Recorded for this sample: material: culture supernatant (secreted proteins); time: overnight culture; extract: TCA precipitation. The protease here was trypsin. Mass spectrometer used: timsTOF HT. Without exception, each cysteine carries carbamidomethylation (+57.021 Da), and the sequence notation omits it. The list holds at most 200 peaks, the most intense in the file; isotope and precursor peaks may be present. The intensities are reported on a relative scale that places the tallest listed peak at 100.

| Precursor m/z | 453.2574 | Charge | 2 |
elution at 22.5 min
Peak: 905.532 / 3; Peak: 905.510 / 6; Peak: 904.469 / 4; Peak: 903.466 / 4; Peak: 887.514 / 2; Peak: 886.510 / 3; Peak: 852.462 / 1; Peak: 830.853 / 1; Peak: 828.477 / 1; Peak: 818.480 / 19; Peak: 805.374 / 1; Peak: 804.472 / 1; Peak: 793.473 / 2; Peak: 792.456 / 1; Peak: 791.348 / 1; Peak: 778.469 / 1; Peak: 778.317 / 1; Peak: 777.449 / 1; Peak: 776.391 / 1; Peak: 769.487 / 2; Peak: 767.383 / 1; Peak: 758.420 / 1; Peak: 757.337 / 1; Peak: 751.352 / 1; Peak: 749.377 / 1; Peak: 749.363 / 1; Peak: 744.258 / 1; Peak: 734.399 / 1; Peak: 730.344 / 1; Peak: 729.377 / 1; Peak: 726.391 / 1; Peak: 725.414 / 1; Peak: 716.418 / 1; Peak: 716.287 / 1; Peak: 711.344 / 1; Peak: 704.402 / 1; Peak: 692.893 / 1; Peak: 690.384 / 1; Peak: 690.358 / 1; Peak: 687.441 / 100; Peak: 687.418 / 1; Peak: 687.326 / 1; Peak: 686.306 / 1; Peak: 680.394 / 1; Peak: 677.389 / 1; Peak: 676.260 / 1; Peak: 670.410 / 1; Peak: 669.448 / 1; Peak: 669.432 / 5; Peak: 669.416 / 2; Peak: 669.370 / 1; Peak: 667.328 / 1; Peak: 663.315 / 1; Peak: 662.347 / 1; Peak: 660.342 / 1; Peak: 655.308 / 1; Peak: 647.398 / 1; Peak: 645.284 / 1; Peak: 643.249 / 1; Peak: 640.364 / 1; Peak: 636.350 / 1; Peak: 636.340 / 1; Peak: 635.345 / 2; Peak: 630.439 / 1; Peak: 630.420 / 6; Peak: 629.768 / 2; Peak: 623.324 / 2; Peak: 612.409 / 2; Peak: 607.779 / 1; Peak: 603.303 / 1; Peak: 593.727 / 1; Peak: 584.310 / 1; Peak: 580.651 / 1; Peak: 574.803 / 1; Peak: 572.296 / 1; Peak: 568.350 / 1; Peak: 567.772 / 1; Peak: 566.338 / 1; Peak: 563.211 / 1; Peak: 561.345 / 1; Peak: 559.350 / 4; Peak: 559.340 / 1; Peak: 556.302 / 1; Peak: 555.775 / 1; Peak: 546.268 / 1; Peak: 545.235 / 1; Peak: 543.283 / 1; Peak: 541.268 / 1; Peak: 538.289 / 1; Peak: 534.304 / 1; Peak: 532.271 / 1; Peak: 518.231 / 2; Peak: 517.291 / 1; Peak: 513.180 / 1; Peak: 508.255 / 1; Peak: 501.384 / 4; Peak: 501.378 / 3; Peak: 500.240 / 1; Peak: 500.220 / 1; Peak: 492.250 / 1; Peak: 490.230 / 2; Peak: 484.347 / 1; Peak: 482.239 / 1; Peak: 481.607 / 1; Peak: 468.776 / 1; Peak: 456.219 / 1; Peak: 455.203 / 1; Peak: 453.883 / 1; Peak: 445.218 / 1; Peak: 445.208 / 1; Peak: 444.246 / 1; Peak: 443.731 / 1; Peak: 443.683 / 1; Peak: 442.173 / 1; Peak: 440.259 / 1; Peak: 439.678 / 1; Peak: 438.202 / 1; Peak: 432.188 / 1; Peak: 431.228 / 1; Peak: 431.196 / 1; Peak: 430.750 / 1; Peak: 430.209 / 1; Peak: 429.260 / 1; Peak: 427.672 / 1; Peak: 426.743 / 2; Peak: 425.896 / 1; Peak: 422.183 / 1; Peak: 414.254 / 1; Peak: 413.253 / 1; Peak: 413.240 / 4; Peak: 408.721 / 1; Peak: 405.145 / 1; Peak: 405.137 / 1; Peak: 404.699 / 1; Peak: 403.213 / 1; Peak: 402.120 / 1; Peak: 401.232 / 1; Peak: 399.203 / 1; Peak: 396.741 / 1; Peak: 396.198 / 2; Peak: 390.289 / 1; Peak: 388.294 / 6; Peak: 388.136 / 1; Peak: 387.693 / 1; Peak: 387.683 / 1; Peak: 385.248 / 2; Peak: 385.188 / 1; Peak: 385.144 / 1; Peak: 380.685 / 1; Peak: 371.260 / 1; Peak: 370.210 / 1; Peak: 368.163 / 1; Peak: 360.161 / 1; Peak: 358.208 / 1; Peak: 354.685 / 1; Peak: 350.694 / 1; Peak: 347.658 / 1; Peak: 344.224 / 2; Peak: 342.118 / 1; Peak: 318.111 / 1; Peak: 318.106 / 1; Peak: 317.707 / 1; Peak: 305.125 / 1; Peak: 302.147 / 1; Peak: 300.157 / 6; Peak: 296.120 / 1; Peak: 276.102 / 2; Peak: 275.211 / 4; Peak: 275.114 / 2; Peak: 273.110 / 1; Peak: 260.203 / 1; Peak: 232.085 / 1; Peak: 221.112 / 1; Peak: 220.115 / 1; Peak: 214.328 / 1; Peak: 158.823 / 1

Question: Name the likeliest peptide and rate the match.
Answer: SMGEIIKK 90%

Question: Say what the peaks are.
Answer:
ion	m/z
y2+	275.211
b3+	276.102
GEI internal	300.157
MGE internal	318.111
y6++	344.224
y3+	388.294
y7-NH3++	401.232
b4+	405.145
GEII internal	413.240
MGEI internal	431.196
y4-NH3+	484.347
b5-H2O+	500.220
y4+	501.378
b5+	518.231
y5-H2O+	612.409
y5+	630.420
y6-H2O+	669.432
y6-NH3+	670.410
y6+	687.441
y7+	818.480
prec+	905.510